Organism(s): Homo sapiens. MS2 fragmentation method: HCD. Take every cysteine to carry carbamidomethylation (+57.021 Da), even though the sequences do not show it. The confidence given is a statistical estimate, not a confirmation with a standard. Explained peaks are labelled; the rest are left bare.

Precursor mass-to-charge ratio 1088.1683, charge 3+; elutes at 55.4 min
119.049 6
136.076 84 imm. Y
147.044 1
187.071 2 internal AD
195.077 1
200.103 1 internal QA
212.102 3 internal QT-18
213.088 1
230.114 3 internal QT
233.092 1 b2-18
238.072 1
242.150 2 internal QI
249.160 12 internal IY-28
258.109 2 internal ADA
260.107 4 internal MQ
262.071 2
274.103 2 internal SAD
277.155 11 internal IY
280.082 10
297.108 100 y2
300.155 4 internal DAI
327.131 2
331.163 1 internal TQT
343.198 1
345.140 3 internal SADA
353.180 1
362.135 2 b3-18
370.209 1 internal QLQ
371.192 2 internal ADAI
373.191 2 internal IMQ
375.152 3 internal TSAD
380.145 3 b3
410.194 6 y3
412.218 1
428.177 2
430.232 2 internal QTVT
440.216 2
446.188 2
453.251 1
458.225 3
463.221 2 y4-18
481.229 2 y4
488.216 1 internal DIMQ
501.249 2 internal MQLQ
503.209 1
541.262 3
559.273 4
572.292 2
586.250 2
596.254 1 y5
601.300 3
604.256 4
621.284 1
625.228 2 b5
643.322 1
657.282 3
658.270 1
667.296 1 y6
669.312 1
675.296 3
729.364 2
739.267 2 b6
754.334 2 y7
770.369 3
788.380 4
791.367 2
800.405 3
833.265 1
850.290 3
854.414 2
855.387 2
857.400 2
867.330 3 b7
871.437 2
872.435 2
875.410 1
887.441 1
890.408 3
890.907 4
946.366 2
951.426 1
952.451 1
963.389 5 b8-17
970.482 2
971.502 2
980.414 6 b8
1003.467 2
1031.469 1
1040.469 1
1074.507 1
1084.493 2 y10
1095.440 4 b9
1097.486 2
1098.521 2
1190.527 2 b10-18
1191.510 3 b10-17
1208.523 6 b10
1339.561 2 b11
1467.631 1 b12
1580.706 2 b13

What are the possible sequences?
YSEMNNQIDIMQLQAAQTVTQTSADAIYD
P(correct): 99%

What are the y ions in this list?
y2, y3, y4, y5, y6, y7 and y10.

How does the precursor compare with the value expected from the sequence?
theoretical_mz=1088.1675; error=+0.8 ppm.

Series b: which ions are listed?
b3, b5, b6, b7, b8, b9, b10, b11, b12 and b13.